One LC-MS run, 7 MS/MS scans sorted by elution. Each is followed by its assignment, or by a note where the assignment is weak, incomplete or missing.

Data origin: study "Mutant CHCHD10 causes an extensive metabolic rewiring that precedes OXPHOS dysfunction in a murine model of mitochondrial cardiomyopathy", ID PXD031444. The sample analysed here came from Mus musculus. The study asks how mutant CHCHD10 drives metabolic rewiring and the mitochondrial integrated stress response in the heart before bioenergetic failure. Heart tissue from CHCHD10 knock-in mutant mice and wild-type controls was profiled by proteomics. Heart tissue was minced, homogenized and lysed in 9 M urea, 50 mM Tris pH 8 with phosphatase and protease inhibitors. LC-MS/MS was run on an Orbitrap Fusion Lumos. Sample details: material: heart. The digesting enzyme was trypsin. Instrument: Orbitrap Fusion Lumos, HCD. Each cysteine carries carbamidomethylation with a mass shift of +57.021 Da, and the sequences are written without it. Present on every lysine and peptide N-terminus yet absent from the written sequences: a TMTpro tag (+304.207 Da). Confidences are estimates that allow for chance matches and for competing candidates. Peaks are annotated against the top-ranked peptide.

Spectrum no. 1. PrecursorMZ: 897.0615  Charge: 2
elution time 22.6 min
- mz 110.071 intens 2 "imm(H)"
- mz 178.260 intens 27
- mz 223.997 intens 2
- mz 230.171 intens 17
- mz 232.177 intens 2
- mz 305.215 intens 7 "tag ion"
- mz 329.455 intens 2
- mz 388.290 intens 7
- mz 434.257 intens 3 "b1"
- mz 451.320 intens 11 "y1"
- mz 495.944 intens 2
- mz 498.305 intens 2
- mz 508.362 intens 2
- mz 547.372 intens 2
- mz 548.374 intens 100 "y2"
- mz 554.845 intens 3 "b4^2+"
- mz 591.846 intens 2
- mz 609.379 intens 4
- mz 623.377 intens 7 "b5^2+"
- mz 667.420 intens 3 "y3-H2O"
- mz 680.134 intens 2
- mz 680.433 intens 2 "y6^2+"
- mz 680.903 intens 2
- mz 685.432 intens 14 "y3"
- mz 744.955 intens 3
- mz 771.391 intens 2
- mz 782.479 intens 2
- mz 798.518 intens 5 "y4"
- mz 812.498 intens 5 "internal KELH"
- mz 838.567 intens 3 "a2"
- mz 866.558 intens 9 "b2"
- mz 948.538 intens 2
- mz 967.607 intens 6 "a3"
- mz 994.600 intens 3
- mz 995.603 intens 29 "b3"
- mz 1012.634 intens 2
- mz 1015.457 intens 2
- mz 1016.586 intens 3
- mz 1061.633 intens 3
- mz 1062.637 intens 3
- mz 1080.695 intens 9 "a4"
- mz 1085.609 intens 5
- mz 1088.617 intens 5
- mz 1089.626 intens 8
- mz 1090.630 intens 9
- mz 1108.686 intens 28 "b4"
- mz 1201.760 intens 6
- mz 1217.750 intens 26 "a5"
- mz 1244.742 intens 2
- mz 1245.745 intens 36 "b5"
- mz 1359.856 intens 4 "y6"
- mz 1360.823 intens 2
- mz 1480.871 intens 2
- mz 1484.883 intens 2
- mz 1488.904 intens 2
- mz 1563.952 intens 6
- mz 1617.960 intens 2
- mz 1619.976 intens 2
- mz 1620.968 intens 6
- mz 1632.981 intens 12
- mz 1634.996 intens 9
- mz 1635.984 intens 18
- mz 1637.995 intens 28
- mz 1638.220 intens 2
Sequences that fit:
* EKELHPK [almost certain, 99%]
PTMs: only the fixed ones
Chemical formula: C63[13C]21H140N14[15N]6O21
Bond coverage: 6 of 6
Protein's organism: Mus musculus
Residues the ladder does not order: none

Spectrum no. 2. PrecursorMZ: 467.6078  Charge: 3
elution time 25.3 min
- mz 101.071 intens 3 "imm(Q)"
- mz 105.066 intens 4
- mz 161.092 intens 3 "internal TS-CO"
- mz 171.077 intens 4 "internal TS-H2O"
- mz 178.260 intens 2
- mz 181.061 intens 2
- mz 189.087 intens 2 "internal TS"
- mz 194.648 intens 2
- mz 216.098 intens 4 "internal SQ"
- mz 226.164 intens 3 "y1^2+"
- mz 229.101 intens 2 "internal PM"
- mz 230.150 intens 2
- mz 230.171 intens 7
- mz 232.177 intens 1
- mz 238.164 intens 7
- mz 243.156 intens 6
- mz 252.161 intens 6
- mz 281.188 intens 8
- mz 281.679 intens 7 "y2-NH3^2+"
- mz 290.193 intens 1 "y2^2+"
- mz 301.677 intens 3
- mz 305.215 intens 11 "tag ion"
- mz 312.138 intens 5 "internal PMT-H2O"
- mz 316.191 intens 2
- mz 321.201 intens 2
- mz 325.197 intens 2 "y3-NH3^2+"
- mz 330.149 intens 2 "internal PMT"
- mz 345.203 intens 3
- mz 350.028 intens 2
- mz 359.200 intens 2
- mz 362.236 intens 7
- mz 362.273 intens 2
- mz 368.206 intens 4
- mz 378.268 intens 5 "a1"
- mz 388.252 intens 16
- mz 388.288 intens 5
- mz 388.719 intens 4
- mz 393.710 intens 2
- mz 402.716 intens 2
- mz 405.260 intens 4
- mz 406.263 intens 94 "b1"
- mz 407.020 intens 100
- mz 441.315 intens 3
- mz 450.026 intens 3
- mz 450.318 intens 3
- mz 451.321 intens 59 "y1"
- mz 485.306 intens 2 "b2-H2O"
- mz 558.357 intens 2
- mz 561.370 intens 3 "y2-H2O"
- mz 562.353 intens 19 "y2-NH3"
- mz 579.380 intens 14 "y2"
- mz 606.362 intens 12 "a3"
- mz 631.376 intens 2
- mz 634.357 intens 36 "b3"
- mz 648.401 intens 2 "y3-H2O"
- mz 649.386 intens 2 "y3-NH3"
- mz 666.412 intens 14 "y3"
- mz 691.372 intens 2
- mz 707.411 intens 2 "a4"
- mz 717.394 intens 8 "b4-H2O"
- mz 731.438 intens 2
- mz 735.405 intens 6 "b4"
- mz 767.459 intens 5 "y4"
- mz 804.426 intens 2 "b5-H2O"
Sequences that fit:
* TPMTSQK [almost certain, 99%]
PTMs: only the fixed ones
Chemical formula: C48[13C]14H107N11[15N]4O18S
Bond coverage: 5 of 6
Protein's organism: Mus musculus
Residues the ladder does not order: P2-M3

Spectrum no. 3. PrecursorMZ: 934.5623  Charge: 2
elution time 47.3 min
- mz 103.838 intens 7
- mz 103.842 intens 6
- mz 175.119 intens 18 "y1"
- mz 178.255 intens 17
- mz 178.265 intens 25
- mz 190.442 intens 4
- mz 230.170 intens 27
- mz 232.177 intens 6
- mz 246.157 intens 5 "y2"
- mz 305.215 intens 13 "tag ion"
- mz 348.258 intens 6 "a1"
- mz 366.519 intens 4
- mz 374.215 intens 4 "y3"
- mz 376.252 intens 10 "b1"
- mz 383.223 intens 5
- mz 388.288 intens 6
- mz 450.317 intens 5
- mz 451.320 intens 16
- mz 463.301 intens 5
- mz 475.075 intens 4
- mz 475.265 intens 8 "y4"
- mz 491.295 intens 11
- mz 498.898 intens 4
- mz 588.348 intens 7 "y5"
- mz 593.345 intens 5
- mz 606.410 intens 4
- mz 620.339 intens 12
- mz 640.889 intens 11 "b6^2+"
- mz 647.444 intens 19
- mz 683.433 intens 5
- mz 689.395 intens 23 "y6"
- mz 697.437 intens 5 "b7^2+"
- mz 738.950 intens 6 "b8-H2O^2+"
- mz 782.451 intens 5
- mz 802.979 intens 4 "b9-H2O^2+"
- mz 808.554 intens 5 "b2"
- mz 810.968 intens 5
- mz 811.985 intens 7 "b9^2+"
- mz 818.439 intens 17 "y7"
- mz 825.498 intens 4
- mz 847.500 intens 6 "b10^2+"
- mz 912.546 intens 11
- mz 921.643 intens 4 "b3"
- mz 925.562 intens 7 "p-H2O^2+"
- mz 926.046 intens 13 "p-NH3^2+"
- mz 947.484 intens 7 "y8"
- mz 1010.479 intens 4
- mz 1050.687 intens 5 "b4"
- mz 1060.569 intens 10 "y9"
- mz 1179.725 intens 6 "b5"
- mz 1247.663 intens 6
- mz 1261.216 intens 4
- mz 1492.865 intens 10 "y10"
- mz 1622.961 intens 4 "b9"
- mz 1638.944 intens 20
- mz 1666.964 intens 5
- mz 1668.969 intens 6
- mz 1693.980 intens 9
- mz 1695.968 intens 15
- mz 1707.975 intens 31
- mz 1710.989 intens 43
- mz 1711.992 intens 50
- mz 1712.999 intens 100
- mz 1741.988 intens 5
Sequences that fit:
* AKLEETITQAR [almost certain, 99%]
PTMs: only the fixed ones
Chemical formula: C69[13C]14H144N18[15N]4O25
Bond coverage: 10 of 10
Protein's organism: Mus musculus
Residues the ladder does not order: none

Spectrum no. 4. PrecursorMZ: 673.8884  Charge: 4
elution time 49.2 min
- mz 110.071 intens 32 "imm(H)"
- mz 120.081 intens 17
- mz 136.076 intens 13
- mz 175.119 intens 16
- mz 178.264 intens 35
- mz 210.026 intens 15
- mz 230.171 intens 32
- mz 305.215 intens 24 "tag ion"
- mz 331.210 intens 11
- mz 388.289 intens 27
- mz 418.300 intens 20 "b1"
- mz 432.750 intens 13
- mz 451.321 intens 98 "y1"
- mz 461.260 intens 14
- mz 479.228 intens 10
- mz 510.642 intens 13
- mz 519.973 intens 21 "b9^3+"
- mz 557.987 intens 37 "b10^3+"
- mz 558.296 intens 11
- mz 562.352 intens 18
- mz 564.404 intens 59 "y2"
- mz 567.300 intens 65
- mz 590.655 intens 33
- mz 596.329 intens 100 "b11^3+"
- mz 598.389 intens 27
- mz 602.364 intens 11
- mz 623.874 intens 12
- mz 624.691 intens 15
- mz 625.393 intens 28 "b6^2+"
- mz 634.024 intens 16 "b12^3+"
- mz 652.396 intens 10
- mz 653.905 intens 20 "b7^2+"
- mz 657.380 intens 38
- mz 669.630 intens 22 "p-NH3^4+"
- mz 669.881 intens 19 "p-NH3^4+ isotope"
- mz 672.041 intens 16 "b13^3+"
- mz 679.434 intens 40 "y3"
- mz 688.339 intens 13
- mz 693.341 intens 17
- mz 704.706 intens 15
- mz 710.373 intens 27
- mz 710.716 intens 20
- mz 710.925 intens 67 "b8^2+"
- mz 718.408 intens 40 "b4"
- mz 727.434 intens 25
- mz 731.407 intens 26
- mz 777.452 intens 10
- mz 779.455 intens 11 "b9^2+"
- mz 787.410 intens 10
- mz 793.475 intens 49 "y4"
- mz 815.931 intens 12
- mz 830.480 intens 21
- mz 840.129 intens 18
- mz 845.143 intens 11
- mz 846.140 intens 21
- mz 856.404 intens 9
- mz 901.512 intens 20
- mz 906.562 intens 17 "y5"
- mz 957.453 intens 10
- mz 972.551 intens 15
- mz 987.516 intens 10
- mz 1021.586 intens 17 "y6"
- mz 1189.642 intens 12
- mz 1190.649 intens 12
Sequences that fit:
* LANDVKGNHNDLNDLK [almost certain, 99%]
PTMs: only the fixed ones
Chemical formula: C98[13C]21H197N27[15N]6O36
Bond coverage: 12 of 15
Protein's organism: Mus musculus
Residues the ladder does not order: A2-D4, V5-K6

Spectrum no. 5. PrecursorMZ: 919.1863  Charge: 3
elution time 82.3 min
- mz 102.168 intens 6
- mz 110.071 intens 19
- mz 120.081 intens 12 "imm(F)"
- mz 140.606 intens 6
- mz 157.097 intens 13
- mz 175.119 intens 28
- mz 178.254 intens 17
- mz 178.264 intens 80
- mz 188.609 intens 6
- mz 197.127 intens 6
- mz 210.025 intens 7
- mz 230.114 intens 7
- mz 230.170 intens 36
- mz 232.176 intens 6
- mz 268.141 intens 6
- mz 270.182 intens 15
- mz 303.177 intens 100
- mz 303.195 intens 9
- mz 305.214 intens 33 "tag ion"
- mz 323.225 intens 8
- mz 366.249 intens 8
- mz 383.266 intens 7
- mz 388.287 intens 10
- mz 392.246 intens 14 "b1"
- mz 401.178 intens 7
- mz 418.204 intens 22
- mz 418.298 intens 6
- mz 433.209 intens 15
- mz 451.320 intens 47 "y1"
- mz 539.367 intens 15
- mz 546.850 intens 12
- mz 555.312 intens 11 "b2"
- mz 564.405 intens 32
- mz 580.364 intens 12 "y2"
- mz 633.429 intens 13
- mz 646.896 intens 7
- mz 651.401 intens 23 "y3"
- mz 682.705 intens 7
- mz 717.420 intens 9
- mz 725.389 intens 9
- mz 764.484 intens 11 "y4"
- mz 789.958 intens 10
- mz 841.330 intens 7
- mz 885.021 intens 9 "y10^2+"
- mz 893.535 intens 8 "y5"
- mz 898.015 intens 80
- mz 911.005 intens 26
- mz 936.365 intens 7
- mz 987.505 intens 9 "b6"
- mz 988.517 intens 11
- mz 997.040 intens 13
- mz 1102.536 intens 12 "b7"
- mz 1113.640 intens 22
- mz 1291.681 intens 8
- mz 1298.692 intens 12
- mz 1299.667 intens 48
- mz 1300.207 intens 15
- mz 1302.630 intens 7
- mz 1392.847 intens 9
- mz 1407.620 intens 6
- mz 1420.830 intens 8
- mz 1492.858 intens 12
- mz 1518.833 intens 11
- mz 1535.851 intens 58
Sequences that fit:
* SYFGLDDQSIKEIAEK [highly likely, 90%]
PTMs: only the fixed ones
Chemical formula: C106[13C]21H202N22[15N]6O38
Bond coverage: 9 of 15
Protein's organism: Mus musculus
Residues the ladder does not order: F3-D6, Q8-K11

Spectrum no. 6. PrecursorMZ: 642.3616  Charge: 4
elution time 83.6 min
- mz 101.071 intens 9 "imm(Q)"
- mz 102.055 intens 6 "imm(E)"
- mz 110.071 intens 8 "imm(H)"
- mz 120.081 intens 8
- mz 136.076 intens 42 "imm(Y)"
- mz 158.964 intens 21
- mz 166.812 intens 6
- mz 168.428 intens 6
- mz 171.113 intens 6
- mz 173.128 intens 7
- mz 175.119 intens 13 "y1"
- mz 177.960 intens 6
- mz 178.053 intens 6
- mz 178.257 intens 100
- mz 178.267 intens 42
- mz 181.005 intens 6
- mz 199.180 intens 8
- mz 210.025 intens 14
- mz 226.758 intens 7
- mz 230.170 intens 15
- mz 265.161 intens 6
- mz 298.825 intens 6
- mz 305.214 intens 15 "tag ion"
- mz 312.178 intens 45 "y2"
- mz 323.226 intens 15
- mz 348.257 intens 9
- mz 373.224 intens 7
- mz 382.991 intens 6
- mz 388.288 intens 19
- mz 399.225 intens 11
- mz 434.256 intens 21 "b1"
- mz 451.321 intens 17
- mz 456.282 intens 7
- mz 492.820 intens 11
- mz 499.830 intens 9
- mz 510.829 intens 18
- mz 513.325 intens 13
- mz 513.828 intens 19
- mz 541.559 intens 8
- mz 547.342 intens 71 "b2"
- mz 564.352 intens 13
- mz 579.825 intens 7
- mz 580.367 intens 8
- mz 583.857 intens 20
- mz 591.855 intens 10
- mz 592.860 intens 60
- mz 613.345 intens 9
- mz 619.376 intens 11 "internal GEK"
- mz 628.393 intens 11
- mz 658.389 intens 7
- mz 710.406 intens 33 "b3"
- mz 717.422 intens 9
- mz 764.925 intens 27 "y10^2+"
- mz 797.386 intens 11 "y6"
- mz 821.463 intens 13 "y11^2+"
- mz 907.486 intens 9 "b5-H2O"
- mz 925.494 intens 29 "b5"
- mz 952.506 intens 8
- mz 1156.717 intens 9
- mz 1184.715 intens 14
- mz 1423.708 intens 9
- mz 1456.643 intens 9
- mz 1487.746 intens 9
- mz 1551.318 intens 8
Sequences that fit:
* ELYSQLGEKLEQLDHR [almost certain, 99%]
PTMs: only the fixed ones
Chemical formula: C101[13C]14H186N26[15N]4O35
Bond coverage: 8 of 15
Protein's organism: Mus musculus
Residues the ladder does not order: S4-Q5, G7-L10, E11-D14

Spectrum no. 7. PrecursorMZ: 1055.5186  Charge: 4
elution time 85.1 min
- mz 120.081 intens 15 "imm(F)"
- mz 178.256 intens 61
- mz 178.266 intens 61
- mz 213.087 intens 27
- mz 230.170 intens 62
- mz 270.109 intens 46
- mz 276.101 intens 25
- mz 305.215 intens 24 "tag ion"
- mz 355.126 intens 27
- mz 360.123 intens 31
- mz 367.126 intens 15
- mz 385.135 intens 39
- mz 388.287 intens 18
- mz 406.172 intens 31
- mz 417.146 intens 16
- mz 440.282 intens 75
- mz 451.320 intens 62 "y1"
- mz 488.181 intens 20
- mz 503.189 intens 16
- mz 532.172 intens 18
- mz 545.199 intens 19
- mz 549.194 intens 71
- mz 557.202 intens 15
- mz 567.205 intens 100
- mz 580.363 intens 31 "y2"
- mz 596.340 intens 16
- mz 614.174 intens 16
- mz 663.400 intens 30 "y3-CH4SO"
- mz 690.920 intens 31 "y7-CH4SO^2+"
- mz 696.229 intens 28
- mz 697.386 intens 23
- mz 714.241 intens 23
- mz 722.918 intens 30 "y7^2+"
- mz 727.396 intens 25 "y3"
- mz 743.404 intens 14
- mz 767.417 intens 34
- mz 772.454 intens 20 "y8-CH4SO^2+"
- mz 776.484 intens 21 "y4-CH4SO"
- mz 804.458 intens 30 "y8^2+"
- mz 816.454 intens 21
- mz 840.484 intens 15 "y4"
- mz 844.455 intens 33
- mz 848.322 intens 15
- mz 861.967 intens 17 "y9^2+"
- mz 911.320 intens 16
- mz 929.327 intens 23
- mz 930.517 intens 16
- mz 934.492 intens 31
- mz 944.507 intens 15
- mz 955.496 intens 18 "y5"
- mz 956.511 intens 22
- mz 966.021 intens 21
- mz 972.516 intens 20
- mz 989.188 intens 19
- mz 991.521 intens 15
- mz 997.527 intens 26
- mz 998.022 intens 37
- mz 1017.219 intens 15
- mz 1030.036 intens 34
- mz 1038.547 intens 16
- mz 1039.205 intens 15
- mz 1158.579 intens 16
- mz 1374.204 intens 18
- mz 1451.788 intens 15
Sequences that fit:
* QADGPDM[+15.9949]QSLFTQYFQSMTDYGKDLM[+15.9949]EK [more likely than not, 70%]
* QADGPDMQSLFTQYFQSM[+15.9949]TDYGKDLM[+15.9949]EK [less likely, 20%]
Protein's organism: Mus musculus